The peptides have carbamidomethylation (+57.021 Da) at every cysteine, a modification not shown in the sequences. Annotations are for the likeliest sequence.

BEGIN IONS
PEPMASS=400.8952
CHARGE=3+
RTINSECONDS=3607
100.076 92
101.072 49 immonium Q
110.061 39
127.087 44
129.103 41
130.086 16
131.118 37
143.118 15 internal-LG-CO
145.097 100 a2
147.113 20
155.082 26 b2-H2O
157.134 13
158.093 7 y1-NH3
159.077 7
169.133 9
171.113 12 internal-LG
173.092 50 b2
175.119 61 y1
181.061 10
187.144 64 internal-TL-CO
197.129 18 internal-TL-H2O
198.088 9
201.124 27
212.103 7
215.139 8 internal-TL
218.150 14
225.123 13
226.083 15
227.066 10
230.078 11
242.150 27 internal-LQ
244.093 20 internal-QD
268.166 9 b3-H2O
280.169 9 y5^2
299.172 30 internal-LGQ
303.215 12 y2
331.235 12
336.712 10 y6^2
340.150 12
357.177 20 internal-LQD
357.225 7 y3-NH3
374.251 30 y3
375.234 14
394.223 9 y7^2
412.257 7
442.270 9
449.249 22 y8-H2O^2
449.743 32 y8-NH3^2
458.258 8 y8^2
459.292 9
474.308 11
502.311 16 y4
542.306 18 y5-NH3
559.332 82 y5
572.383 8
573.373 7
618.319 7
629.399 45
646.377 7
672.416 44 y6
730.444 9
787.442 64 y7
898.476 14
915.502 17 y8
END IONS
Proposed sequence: ATLQDLGQAKR (99%)
Modifications: none; Formula: C50H89N17O17; Theoretical neutral mass: 1199.6622 Da; Precursor mass error: +1.3 ppm; Matched intensity: 60%; Bonds covered: 9 of 10; Stretches of unproven order: A1-T2

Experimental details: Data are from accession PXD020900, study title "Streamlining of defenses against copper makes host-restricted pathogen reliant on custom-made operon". Organism of origin: Bordetella bronchiseptica. The proteins had been digested by trypsin. Spectra from Q Exactive.